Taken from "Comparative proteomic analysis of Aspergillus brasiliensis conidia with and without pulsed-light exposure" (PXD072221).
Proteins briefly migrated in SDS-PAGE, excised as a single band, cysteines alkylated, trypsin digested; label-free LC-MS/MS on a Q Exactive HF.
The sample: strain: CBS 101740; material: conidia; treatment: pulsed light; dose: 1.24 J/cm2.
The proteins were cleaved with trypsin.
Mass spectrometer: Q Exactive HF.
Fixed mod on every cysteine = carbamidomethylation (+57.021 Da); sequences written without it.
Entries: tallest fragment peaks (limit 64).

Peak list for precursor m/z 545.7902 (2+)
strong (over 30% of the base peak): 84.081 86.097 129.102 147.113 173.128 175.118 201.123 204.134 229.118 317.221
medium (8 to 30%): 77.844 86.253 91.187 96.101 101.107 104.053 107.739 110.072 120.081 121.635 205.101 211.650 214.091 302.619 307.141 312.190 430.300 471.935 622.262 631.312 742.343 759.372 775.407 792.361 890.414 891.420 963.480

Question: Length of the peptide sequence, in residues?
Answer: 9 amino acid residues.

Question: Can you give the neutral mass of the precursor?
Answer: The expression (m/z − 1.00728) × 2 evaluates to 1089.566 Da.

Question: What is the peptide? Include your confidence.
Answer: KAVGIWECK
ID confidence: 98%
Next best: n/a

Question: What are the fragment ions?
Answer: 147.11 -> y1; 307.14 -> y2; 622.26 -> y4; 792.36 -> y6; 129.10 -> y1-H2O; 101.11 -> a1; 84.08 -> imm. K-NH3; 86.10 -> imm. L/I

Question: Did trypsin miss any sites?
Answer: Total missed: 1 (after K1).

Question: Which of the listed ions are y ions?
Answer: y1, y2, y4 and y6.

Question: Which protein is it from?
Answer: Ribosomal protein L37ae (ASPBRDRAFT_200346, A0A1L9U682), residues 50 to 58.